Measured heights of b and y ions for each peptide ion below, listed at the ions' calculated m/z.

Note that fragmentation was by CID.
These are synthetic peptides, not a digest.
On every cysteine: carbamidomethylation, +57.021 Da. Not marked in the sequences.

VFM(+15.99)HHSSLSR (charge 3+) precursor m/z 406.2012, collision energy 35
175.119 20 y1
247.144 80 b2
262.151 20 y2
266.123 10 b4++
275.153 20 y5++
334.652 100 b5++
343.683 90 y6++
375.235 60 y3
378.168 70 b6++
394.180 999 b3
412.212 60 y7++
421.684 20 b7++
462.267 100 y4
478.226 10 b8++
485.730 430 y8++
521.742 20 b9++
531.238 20 b4
549.299 90 y5
559.264 400 y9++
668.297 30 b5
686.358 50 y6
823.417 10 y7

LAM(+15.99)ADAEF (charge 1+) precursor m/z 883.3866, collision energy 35
403.201 20 b4
518.228 120 b5
552.230 60 y5
589.265 260 b6
699.265 110 y6
718.308 999 b7

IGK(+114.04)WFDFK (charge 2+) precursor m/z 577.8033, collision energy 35
171.113 10 b2
278.642 20 y4++
294.181 969 y2
300.169 40 b4++
371.682 20 y5++
373.703 50 b5++
409.208 260 y3
413.251 539 b3
431.216 70 b6++
492.751 460 y6++
504.751 80 b7++
521.261 699 y7++
556.277 470 y4
599.330 220 b4
742.356 669 y5
746.398 270 b5
861.425 999 b6
984.494 90 y6
1008.494 170 b7
1041.515 250 y7

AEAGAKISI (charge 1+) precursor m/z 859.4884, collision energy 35
272.124 20 b3
329.146 20 b4
400.183 140 b5
460.313 70 y4
528.278 260 b6
531.350 10 y5
588.372 40 y6
641.362 999 b7
659.409 210 y7
728.394 240 b8

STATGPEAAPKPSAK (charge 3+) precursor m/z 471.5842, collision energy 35
189.087 80 b2
361.172 30 b4
385.232 50 y8++
449.753 20 y9++
498.280 60 y10++
526.790 210 y11++
577.314 210 y12++
612.833 999 y13++
627.382 10 y6
663.357 10 y14++

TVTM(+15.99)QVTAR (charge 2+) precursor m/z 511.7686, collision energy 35
175.119 20 y1
201.123 100 b2
246.156 50 y2
302.171 20 b3
347.204 170 y3
361.187 10 y6++
411.711 999 y7++
446.272 70 y4
449.206 20 b4
461.245 20 y8++
574.331 130 y5
577.265 20 b5
676.333 50 b6
721.366 70 y6
777.381 20 b7
822.414 430 y7
848.418 10 b8